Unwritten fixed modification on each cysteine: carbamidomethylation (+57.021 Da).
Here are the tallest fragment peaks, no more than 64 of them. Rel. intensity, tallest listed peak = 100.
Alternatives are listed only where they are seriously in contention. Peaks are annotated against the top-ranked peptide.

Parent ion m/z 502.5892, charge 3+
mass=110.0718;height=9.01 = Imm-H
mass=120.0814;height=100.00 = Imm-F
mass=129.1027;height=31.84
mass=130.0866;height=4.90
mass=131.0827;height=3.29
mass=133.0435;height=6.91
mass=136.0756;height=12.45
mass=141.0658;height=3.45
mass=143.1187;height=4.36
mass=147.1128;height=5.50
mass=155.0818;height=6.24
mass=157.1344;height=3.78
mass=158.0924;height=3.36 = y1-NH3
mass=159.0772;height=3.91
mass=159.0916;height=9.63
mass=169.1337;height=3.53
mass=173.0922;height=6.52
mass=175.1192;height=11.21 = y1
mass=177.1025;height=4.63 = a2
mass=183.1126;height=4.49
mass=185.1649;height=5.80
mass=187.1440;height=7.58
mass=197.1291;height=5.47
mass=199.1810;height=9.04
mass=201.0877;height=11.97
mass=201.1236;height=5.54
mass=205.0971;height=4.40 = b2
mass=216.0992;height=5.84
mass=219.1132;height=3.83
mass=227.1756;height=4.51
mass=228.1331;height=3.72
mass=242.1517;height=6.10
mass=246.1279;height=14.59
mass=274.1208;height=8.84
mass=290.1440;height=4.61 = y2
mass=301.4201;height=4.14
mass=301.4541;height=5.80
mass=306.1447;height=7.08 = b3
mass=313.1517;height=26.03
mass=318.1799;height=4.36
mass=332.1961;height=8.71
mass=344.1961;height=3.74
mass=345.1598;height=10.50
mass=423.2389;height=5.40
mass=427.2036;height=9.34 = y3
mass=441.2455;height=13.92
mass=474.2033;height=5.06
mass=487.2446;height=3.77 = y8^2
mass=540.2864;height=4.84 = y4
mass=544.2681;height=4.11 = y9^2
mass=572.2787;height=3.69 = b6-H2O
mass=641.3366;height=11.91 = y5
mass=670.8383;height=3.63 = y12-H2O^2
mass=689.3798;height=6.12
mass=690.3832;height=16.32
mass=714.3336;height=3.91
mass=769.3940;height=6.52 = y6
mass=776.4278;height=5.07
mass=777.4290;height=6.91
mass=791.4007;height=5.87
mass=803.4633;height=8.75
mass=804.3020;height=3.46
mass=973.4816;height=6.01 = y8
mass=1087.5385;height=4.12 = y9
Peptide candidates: {"FGTLNGFQTLHDR": 0.99}
PTMs: none
Chemical formula: C67H100N20O20
Monoisotopic mass: 1504.7423 Da
Mass error: +2.3 ppm
Matched intensity: 37%
Cleavages seen: 10 of 12
Protein match: ubiquitinyl hydrolase 1 (usp9, A0A8M2BF50)
Taxon: Danio rerio
Residues whose order the peaks leave open: F1-G2, G6-F7

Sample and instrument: Sample origin: Danio rerio. Recorded for this sample: material: gastrointestinal tract. For digestion, trypsin was used. Instrument used: Q Exactive HF. Fragmentation used: HCD.